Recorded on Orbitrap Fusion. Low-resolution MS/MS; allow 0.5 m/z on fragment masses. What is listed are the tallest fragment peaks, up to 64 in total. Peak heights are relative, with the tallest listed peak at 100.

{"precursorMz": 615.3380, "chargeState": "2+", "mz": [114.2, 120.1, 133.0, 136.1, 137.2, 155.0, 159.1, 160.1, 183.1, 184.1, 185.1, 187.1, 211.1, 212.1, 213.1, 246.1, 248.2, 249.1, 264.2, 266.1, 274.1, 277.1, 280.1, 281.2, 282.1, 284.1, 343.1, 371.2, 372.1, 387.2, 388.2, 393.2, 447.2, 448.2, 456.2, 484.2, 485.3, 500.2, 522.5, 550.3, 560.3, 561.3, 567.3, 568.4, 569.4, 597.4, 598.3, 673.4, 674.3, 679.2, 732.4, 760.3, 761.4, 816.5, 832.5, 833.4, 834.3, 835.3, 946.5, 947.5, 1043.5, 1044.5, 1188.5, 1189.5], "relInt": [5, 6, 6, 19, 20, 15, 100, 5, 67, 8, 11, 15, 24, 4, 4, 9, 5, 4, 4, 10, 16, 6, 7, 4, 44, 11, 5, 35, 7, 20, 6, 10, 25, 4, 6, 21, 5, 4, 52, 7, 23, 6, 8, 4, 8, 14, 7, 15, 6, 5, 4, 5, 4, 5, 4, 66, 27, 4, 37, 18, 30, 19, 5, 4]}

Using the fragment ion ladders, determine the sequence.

Precursor m/z = 615.3380, charge = 2+, neutral mass = 1228.661 Da.

The y series is read from the C-terminus and starts from water plus a proton (19.018):
y(n) 155.0: +136.0 = unidentified residues
y(n) 447.2: +292.2 = a gap, perhaps E + Y
y(n) 560.3: +113.1 = L/I
y(n) 673.4: +113.1 = L/I
y(n) 833.4: +160.0 = C(+57.02)
y(n) 946.5: +113.1 = L/I
y(n) 1043.5: +97.0 = P
Subtract the last y ion from the whole peptide (MH+): 186.2 = a gap, perhaps W, or A + D, or E + G, or S + V

Sequence with mass gaps: <gap 186.2>PLC(cam)LL<gap 292.2><gap 136.0>. L = Leu or Ile.

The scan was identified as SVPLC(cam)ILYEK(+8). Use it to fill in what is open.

SV accounts for the 186.2 gap (calc. 186.100).
YE accounts for the 292.2 gap (calc. 292.106).
K(+8) accounts for the 136.0 gap (calc. 136.109).
Calculated mass 1228.662 Da; observed 1228.661 Da.

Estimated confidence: 99%
Annotated peaks: 136.1 -> Y immonium | 137.2 -> y1-H2O | 155.0 -> y1 | 159.1 -> a2 | 187.1 -> b2 | 266.1 -> b3-H2O or y2-H2O | 284.1 -> y2 or b3 | 447.2 -> y3 | 448.2 -> y3 iso1 | 522.5 -> y8^2+ | 560.3 -> y4 | 561.3 -> y4 iso1 | 673.4 -> y5 | 674.3 -> y5 iso1 | 833.4 -> y6 | 834.3 -> y6 iso1 | 946.5 -> y7 | 947.5 -> y7 iso1 | 1043.5 -> y8 | 1044.5 -> y8 iso1